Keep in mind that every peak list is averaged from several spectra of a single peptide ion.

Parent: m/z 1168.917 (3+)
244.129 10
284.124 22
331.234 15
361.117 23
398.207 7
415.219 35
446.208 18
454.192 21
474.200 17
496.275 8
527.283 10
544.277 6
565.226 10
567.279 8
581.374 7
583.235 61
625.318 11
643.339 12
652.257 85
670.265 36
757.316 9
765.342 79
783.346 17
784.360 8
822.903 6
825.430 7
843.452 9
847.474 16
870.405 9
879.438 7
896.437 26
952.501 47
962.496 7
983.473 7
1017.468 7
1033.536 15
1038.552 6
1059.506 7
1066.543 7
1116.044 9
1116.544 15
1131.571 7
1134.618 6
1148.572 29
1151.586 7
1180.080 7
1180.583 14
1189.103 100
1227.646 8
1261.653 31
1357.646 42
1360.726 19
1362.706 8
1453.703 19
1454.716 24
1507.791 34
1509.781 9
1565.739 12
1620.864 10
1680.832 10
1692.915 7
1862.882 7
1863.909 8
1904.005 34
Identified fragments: 361.117 = b4 | 446.208 = a5 | 474.200 = b5 | 757.316 = b8 | 870.405 = b9 | 1017.468 = b10 | 1059.506 = b20++ | 1116.044 = b21++ | 1116.544 = b11 | 1180.080 = b22++ | 1180.583 = b22++ isotope | 1620.864 = y31-H2O++
Match: DMGGLPDALFVIDADHEHIAIKEAN[+0.9840]N[+0.9840]LGIPVFA
Probability correct: 90%
Chemical formula: C158H242N38O50S; Calculated mass: 3503.7283 Da; Explained intensity: 12%; Backbone bonds with an ion: 9 of 32; Protein's organism: Escherichia coli

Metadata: The origin of the sample is Escherichia coli. Fragmentation technique: HCD.